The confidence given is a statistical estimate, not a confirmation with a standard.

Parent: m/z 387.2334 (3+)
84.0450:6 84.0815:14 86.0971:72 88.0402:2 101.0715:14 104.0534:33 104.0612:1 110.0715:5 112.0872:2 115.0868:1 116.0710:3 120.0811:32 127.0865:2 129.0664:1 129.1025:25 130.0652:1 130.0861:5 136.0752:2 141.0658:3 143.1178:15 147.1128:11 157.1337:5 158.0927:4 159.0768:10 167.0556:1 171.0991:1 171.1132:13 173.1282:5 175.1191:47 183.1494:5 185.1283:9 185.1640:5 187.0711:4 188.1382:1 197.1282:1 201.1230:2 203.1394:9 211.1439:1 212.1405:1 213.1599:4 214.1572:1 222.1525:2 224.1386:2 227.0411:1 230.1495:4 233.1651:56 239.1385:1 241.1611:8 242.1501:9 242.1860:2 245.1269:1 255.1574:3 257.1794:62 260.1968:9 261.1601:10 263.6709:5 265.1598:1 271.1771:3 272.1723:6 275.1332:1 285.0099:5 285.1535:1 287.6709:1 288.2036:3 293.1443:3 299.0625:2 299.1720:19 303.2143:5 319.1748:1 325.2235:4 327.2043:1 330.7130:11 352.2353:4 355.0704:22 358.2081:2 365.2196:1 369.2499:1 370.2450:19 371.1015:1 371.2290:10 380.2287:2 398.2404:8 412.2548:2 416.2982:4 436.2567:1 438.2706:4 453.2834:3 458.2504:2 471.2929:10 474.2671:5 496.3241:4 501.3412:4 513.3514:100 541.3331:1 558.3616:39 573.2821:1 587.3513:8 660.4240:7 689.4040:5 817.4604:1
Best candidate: TKLGAMGLQLK (confident)
Calculated monoisotopic mass: 1158.6795 Da
Error: -0.9 ppm
Share of listed intensity explained: 36%
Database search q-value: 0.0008
Protein: DNA-directed RNA polymerase subunit alpha (rpoA, Q0RRP3)
Protein positions: 299-309
Species: Frankia alni
Stretches of unproven order: T1-K2, G4-A5, L8-Q9
Fragment matches: 84.05 imm. Q-NH3 | 84.08 imm. K-NH3 | 86.10 imm. L/I | 101.07 imm. Q | 104.05 imm. M | 129.10 y1-H2O | 130.09 y1-NH3 | 147.11 y1 | 212.14 b2-H2O | 230.15 b2 | 242.15 int(LGA) | 242.19 y2-H2O | 260.20 y2 | 299.17 int(GLQ) | 325.22 b3-H2O | 370.25 y3-H2O | 371.23 y3-NH3 | 412.25 int(GLQL) | 453.28 b5-H2O | 471.29 b5 | 501.34 y4 | 541.33 y5-NH3 | 558.36 y5 | 689.40 y6 | 817.46 y8

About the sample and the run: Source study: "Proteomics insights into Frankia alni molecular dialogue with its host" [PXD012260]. Biological source: Frankia alni ACN14a. Conditions of this sample: strain: ACN14a. Proteolytic enzyme: trypsin. MS/MS acquired on Q Exactive.